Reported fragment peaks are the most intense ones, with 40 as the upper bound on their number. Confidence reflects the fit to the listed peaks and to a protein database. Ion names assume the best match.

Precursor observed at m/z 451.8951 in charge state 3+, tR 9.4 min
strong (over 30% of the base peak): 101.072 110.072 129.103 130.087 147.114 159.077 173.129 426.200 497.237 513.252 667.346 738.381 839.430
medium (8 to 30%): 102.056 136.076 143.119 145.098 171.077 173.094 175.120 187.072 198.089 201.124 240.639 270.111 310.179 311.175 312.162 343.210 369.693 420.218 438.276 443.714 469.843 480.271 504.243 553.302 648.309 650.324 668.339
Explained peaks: 147.114 (y1), 310.179 (y2), 438.276 (y3), 553.302 (y4), 667.346 (y5), 738.381 (y6), 369.693 (y6++), 839.430 (y7), 420.218 (y7++), 513.252 (y9++), 129.103 (y1-H2O), 130.087 (y1-NH3), 650.324 (y5-NH3), 504.243 (y9-H2O++), 198.089 (b2-H2O), 311.175 (b3-H2O), 312.162 (b3-NH3), 426.200 (b4-H2O), 497.237 (b5-H2O), 101.072 (a1), 145.098 (int. AT-CO), 159.077 (int. N(deam)A-CO), 173.094 (int. AT), 173.129 (int. SL-CO), 187.072 (int. N(deam)A), 201.124 (int. SL), 136.076 (imm(Y))
Best hit: QSLN(deam)ATANDKYK 95%
PTMs: deamidation on N4
Molecular formula: C57H92N16O22
Monoisotopic mass: 1352.6572 Da
Explained intensity: 73%
Bonds covered: 8 of 11
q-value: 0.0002
Protein's organism: Saccharomyces cerevisiae
Measured neutral mass: 1352.663 Da
Order not fixed by the main ion series: Q1-L3, N4-A5

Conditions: Species: Saccharomyces cerevisiae. Sample conditions: material: mitochondria; genotype: wild type; method: Orbitrap Exploris 480, DDA positive mode. The proteins had been digested by trypsin. The method of fragmentation was HCD.